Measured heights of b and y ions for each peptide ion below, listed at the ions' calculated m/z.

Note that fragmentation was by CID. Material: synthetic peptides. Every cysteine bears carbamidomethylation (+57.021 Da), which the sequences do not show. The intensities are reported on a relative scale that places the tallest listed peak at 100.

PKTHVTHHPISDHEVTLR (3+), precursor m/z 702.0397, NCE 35
(1640.850 0.10) y14
(1616.793 0.03) b14
(1541.782 0.97) y13
(1440.734 1.04) y12
(1350.691 2.74) b12
(1303.675 5.86) y11
(1235.664 0.34) b11
(1166.616 69.14) y10
(1148.632 5.73) b10
(1069.564 9.53) y9
(1035.548 0.16) b9
(1004.030 5.74) y17^2+
(965.500 10.57) b17^2+
(956.480 45.51) y8
(939.982 100.00) y16^2+
(938.495 62.16) b8
(889.458 74.80) y15^2+
(869.448 10.27) y7
(858.434 4.84) b15^2+
(820.929 39.14) y14^2+
(808.900 15.67) b14^2+
(801.437 23.08) b7
(771.395 40.65) y13^2+
(754.421 53.03) y6
(744.379 8.56) b13^2+
(720.871 11.78) y12^2+
(675.849 37.99) b12^2+
(664.378 7.12) b6
(652.341 34.06) y11^2+
(618.336 9.24) b11^2+
(617.362 12.19) y5
(583.812 87.50) y10^2+
(574.820 33.01) b10^2+
(563.330 14.00) b5
(535.285 6.11) y9^2+
(518.278 4.64) b9^2+
(488.319 16.06) y4
(478.743 13.73) y8^2+
(469.751 20.74) b8^2+
(464.262 3.63) b4
(435.227 2.55) y7^2+
(401.222 0.89) b7^2+
(389.251 4.39) y3
(377.714 9.35) y6^2+
(327.203 3.96) b3
(309.184 3.21) y5^2+
(288.203 1.29) y2
(226.155 10.53) b2
(195.129 0.06) y3^2+

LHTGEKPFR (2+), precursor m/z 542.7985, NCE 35
(971.506 0.37) y8
(910.478 6.32) b8
(834.447 100.00) y7
(763.410 3.99) b7
(733.399 29.91) y6
(676.378 4.12) y5
(666.357 6.53) b6
(547.335 5.94) y4
(538.262 0.29) b5
(486.257 38.72) y8^2+
(455.743 3.31) b8^2+
(419.240 21.73) y3
(417.727 14.01) y7^2+
(409.219 1.39) b4
(382.208 2.92) b7^2+
(367.203 3.63) y6^2+
(352.198 11.13) b3
(322.187 16.65) y2
(274.171 0.36) y4^2+
(251.150 53.32) b2
(205.113 0.51) b4^2+
(175.119 7.72) y1

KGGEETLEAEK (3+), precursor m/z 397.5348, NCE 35
(915.442 1.02) b9
(844.405 0.70) b8
(715.362 6.09) b7
(690.367 7.67) y6
(602.278 35.13) b6
(589.319 27.25) y5
(522.746 26.98) b10^2+
(503.240 13.35) y9^2+
(501.230 17.41) b5
(476.235 100.00) y4
(458.225 11.56) b9^2+
(422.706 25.05) b8^2+
(410.208 2.04) y7^2+
(372.188 11.31) b4
(358.185 32.86) b7^2+
(347.193 29.81) y3
(345.687 17.53) y6^2+
(301.643 22.80) b6^2+
(295.163 21.00) y5^2+
(276.155 6.45) y2
(251.119 5.46) b5^2+
(243.145 12.52) b3
(238.621 6.00) y4^2+
(186.124 1.33) b2
(174.100 0.53) y3^2+
(147.113 6.92) y1

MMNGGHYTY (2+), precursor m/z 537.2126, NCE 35
(942.377 17.36) y8
(892.344 57.62) b8
(811.337 100.00) y7
(791.296 9.83) b7
(697.294 24.54) y6
(640.273 5.23) y5
(628.233 11.59) b6
(583.251 9.25) y4
(491.174 7.15) b5
(471.692 9.48) y8^2+
(446.676 76.17) b8^2+
(446.192 76.17) y3
(434.153 3.44) b4
(406.172 6.57) y7^2+
(396.152 3.91) b7^2+
(377.131 8.82) b3
(349.151 1.54) y6^2+
(292.129 7.51) y4^2+
(283.129 7.86) y2
(263.088 25.05) b2
(182.081 42.82) y1

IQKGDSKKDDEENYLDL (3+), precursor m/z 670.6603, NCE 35
(1487.697 0.01) b13
(1468.680 0.07) y12
(1253.553 0.05) y10
(1244.612 0.01) b11
(1125.458 0.02) y9
(1115.569 0.06) b10
(1010.431 0.36) y8
(1000.542 0.09) b9
(948.945 3.28) y16^2+
(939.939 63.13) b16^2+
(895.404 0.96) y7
(884.915 15.69) y15^2+
(882.426 100.00) b15^2+
(825.884 25.29) b14^2+
(820.868 3.54) y14^2+
(792.357 0.33) y13^2+
(766.362 0.57) y6
(757.420 0.42) b7
(744.352 6.71) b13^2+
(734.844 6.77) y12^2+
(687.331 2.77) b12^2+
(637.319 0.64) y5
(629.325 0.90) b6
(627.280 94.73) y10^2+
(622.810 2.16) b11^2+
(558.288 5.42) b10^2+
(542.293 6.56) b5
(523.276 0.97) y4
(500.775 1.68) b9^2+
(443.261 1.29) b8^2+
(427.266 0.24) b4
(379.214 0.23) b7^2+
(370.245 0.27) b3
(360.213 0.92) y3
(315.166 0.15) b6^2+
(271.650 0.09) b5^2+
(247.129 7.38) y2
(242.150 1.31) b2
(214.137 0.05) b4^2+

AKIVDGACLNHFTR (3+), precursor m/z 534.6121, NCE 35
(1289.606 0.06) y11
(1190.537 0.57) y10
(1179.594 0.06) b11
(1075.510 0.18) y9
(1042.535 0.57) b10
(1018.489 0.39) y8
(947.452 1.60) y7
(928.492 0.15) b9
(815.408 0.76) b8
(787.421 2.10) y6
(765.896 1.84) y13^2+
(714.359 4.60) b13^2+
(701.848 100.00) y12^2+
(674.337 4.57) y5
(663.835 2.27) b12^2+
(655.377 1.33) b7
(645.306 51.03) y11^2+
(595.772 23.36) y10^2+
(590.301 2.03) b11^2+
(584.340 1.70) b6
(560.294 13.44) y4
(538.259 4.46) y9^2+
(527.319 6.58) b5
(509.748 3.70) y8^2+
(474.229 7.94) y7^2+
(423.235 3.66) y3
(412.292 3.94) b4
(408.208 1.24) b8^2+
(394.214 1.03) y6^2+
(337.672 1.38) y5^2+
(328.192 1.90) b7^2+
(313.223 5.80) b3
(280.651 4.45) y4^2+
(276.167 2.66) y2
(264.163 0.14) b5^2+
(212.121 0.38) y3^2+
(200.139 9.22) b2
(175.119 2.01) y1
(157.115 0.25) b3^2+

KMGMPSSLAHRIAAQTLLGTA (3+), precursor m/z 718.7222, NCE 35
(1706.955 0.06) y17
(1451.761 0.08) b14
(1435.838 0.08) y14
(1380.724 0.18) b13
(1309.687 0.87) b12
(1251.717 0.31) y12
(1196.603 0.45) b11
(1114.658 0.57) y11
(1040.502 0.63) b10
(1033.056 1.71) b20^2+
(1013.532 28.86) y20^2+
(982.532 40.55) b19^2+
(958.557 1.81) y10
(954.021 100.00) b18^2+
(919.501 1.97) y18^2+
(903.443 1.93) b9
(897.479 90.09) b17^2+
(853.981 4.50) y17^2+
(845.473 6.45) y9
(840.937 20.86) b16^2+
(832.406 8.75) b8
(805.455 1.94) y16^2+
(790.413 19.38) b15^2+
(774.436 2.89) y8
(726.384 3.81) b14^2+
(703.398 6.92) y7
(690.866 24.12) b13^2+
(661.881 7.17) y13^2+
(655.347 60.74) b12^2+
(632.289 1.49) b6
(626.362 4.29) y12^2+
(598.805 38.70) b11^2+
(575.340 4.25) y6
(545.257 2.19) b5
(520.754 1.74) b10^2+
(474.292 2.87) y5
(452.225 0.64) b9^2+
(448.205 2.31) b4
(361.208 2.51) y4
(360.164 0.50) b7^2+
(317.164 0.59) b3
(273.132 0.42) b5^2+
(260.143 0.48) b2
(248.124 1.92) y3

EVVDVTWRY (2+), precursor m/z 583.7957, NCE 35
(1037.542 0.13) y8
(985.510 7.55) b8
(938.473 19.65) y7
(839.405 30.32) y6
(829.409 1.45) b7
(724.378 13.87) y5
(643.330 5.33) b6
(625.309 100.00) y4
(542.282 12.08) b5
(524.262 59.86) y3
(519.274 0.48) y8^2+
(493.259 22.90) b8^2+
(469.740 11.94) y7^2+
(443.214 5.97) b4
(420.206 0.53) y6^2+
(362.692 0.14) y5^2+
(338.182 13.48) y2
(328.187 3.69) b3
(313.158 0.10) y4^2+
(229.118 6.45) b2
(182.081 3.91) y1

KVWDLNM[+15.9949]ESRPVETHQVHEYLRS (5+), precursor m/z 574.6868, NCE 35
(1275.615 0.15) b10
(1269.633 0.10) y10
(1228.585 0.05) y20^2+
(1166.561 0.04) b19^2+
(1114.529 0.06) y18^2+
(1057.508 0.17) y17^2+
(1033.510 2.73) b17^2+
(1032.482 1.75) b8
(1031.527 1.36) y8
(983.990 0.50) y16^2+
(983.976 0.50) b16^2+
(922.126 1.82) b22^3+
(919.946 1.16) b15^2+
(919.469 1.16) y15^2+
(914.442 1.58) y22^3+
(903.468 4.33) y7
(903.439 4.33) b7
(881.419 7.53) y21^3+
(875.953 3.61) y14^2+
(870.092 1.75) b21^3+
(851.417 2.48) b14^2+
(832.397 3.96) b20^3+
(819.392 27.54) y20^3+
(804.400 9.06) y6
(800.893 30.40) b13^2+
(797.902 24.68) y13^2+
(781.050 17.79) y19^3+
(756.404 13.65) b6
(749.376 6.95) y12^2+
(743.355 35.47) y18^3+
(735.029 14.70) b18^3+
(705.341 55.96) y17^3+
(699.842 14.69) y11^2+
(689.342 7.55) b17^3+
(667.341 12.89) y5
(656.329 100.00) y16^3+
(642.361 13.73) b5
(638.311 3.64) b10^2+
(635.320 17.19) y10^2+
(613.633 70.12) b15^3+
(613.315 70.12) y15^3+
(584.797 11.13) y9^2+
(584.304 11.13) y14^3+
(567.947 14.55) b14^3+
(560.261 27.73) b9^2+
(538.298 19.27) y4
(534.264 10.50) b13^3+
(532.271 9.70) y13^3+
(529.277 47.05) b4
(516.745 9.41) b8^2+
(516.267 9.41) y8^2+
(499.920 4.39) y12^3+
(491.250 4.63) b12^3+
(458.227 2.85) b11^3+
(452.238 16.42) y7^2+
(452.223 16.42) b7^2+
(425.877 2.56) b10^3+
(423.883 66.36) y10^3+
(414.250 5.61) b3
(402.704 4.92) y6^2+
(390.200 10.96) y9^3+
(378.706 2.97) b6^2+
(375.235 5.17) y3
(344.514 1.70) y8^3+
(334.174 1.53) y5^2+
(301.828 4.56) y7^3+
(265.142 0.57) b4^2+
(262.151 5.84) y2
(228.171 4.24) b2
(188.121 0.28) y3^2+

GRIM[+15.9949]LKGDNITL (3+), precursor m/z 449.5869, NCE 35
(1133.623 0.01) y10
(1114.604 0.02) b10
(1001.520 0.02) b9
(887.477 0.08) b8
(873.504 0.03) y8
(772.450 0.01) b7
(760.420 0.01) y7
(715.428 0.51) b6
(632.325 0.04) y6
(608.329 100.00) b11^2+
(587.333 1.33) b5
(575.304 1.78) y5
(567.315 0.11) y10^2+
(557.805 81.05) b10^2+
(501.263 2.90) b9^2+
(474.249 0.72) b4
(444.242 1.10) b8^2+
(437.256 0.30) y8^2+
(386.729 0.08) b7^2+
(358.218 0.32) b6^2+
(346.234 0.18) y3
(327.214 0.19) b3
(294.170 0.08) b5^2+
(237.628 0.04) b4^2+
(233.150 14.05) y2
(214.130 0.45) b2
(132.102 3.09) y1